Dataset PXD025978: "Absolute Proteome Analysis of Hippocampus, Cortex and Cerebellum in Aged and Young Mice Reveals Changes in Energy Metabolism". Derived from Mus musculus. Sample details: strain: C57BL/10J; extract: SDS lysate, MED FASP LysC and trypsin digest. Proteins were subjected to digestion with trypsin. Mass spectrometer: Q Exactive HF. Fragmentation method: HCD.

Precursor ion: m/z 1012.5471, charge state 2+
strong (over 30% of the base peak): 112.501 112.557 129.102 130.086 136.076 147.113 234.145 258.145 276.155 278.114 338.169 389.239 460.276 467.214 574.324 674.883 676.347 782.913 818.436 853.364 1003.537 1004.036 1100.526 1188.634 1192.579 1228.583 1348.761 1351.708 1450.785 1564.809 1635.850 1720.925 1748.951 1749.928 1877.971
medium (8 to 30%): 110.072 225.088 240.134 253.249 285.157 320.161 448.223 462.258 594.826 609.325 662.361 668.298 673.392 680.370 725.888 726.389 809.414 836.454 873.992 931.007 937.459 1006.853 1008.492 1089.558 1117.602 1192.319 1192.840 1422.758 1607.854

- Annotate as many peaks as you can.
  276.16 [y2], 147.11 [y1], 258.15 [y2-H2O], 818.44 [b15^2], 136.08 [Y immonium], 674.88 [y12^2], 278.11 [b2], 1004.04 [p-NH3^2], 1351.71 [b12], 1450.79 [b13], 1635.85 [b15], 1188.63 [b11], 1748.95 [b16], 676.35 [b12^2], 129.10 [y1-H2O], 574.32 [y5], 389.24 [y3], 1348.76 [y12], 782.91 [b14^2], 1003.54 [p-H2O^2], 460.28 [y4], 130.09 [y1-NH3], 1564.81 [b14], 1877.97 [b17], 1607.85 [a15], 873.99 [y16^2], 931.01 [y17^2], 726.39 [b13^2 13C], 809.41 [b15-H2O^2], 673.39 [y6], 594.83 [b11^2], 448.22 [b4], 609.33 [y11-H2O^2], 285.16 [int NLG], 836.45 [y7], 1117.60 [b10], 725.89 [b13^2]

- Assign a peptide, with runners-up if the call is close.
  YNLGLDLRTAAYVNAIEK
Chance of being right: 99%
Lower-ranked matches: none close

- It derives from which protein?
  Glutamate dehydrogenase 1, mitochondrial (Glud1, P26443), residues 528 to 545.

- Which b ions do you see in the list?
  b2, b4, b10, b11, b12, b13, b14, b15, b16 and b17.

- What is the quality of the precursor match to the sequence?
  m/z calculated: 1012.5442. Resulting error: +2.9 ppm.

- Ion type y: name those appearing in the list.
  y1, y2, y3, y4, y5, y6, y7, y12, y16 and y17.